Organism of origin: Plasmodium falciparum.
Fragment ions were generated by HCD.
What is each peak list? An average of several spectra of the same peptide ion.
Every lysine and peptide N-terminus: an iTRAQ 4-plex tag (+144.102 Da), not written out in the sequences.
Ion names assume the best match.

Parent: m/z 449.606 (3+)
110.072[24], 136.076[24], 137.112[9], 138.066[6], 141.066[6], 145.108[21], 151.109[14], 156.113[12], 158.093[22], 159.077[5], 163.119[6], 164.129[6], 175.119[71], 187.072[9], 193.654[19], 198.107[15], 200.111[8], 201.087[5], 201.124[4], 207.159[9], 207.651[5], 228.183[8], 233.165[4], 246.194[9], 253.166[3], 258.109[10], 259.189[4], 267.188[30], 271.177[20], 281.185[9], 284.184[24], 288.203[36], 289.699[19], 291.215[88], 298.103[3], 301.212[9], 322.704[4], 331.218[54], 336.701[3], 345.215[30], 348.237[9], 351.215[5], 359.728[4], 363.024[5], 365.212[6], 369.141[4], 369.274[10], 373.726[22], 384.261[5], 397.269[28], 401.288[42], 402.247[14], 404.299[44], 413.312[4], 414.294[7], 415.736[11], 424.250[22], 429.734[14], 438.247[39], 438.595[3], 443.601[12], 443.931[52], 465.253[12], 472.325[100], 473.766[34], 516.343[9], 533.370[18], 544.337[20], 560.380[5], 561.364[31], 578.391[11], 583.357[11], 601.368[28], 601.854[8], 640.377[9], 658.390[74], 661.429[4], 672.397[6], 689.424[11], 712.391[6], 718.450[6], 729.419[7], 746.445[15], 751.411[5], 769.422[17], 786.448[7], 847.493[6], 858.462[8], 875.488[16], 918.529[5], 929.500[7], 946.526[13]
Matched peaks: 175.12 -> y1 +R, 288.20 -> y2 +L, 401.29 -> y3 +L, 472.33 -> y4 +A, 601.37 -> y5 +E, 658.39 -> y6 +G, 786.45 -> y7 +Q, 301.21 -> b1 +R, 151.11 -> b1(2+), 414.29 -> b2 +I, 207.65 -> b2(2+), 561.36 -> b3 +F, 281.19 -> b3(2+), 689.42 -> b4 +Q, 345.22 -> b4(2+), 746.45 -> b5 +G, 373.73 -> b5(2+), 875.49 -> b6 +E, 438.25 -> b6(2+), 946.53 -> b7 +A, 473.77 -> b7(2+), 158.09 -> y1-17, 271.18 -> y2-17, 384.26 -> y3-17, 583.36 -> y5-18, 640.38 -> y6-18, 769.42 -> y7-17, 397.27 -> b2-17, 544.34 -> b3-17, 672.40 -> b4-17, 336.70 -> b4-17(2+), 729.42 -> b5-17, 365.21 -> b5-17(2+), 858.46 -> b6-17, 429.73 -> b6-17(2+), 929.50 -> b7-17, 465.25 -> b7-17(2+), 533.37 -> a3, 661.43 -> a4, 718.45 -> a5, 847.49 -> a6, 918.53 -> a7, 443.60 -> precursor-18(3+), 443.93 -> precursor-17(3+), 159.08 -> GE-28 internal, 187.07 -> GE internal, 201.09 -> EA internal, 258.11 -> GEA internal, 145.11 -> intact tag
First choice: RIFQGEALLR [high, 99%]
Molecular formula: C58[13C]3H103N18[15N]O15
Matched intensity: 62%